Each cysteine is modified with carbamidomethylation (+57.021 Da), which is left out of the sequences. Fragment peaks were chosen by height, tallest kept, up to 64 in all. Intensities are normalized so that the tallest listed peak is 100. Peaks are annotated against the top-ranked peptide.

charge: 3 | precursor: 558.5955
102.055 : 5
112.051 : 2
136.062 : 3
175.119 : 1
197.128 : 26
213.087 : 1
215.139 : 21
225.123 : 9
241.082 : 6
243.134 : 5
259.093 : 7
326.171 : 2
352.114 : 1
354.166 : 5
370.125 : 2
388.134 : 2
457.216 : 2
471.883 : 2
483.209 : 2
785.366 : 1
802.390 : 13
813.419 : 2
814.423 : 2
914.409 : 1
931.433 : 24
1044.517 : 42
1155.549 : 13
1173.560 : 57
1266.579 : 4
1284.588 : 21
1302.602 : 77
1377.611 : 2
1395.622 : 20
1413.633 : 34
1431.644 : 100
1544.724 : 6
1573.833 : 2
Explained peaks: y1 = 175.119; y6 = 802.390; y7 = 931.433; y8 = 1044.517; y9 = 1173.560; y10 = 1302.602; y11 = 1431.644; y12 = 1544.724; b2 = 243.134; y6-17 = 785.366; y7-17 = 914.409; y7-18^2 = 457.216; y9-18 = 1155.549; y10-18 = 1284.588; y11-18 = 1413.633; b2-18 = 225.123; b3-18 = 354.166; b4-18 = 483.209; a1 = 102.055; a2 = 215.139; internal EE-18 = 241.082; internal EE = 259.093; internal EEE-18 = 370.125; internal EEE = 388.134
Sequences that fit:
1) ELEEELENERNNR (confidence 99%)
Mods: none
Chemical formula: C66H108N22O29
Calculated mass: 1672.7653 Da
Mass error: -0.3 ppm
Intensity explained: 87%
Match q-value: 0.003
Neutral mass: 1672.765 Da

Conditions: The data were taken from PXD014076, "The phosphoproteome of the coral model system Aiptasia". This sample is of Exaiptasia diaphana origin. Conditions of this sample: material: whole anemones; extract: TiO2 phosphopeptide enrichment after high pH fractionation. Protein digestion was performed with trypsin. Peaks come from MaxQuant's processed lists, in which most multiply charged fragments are given as 1+.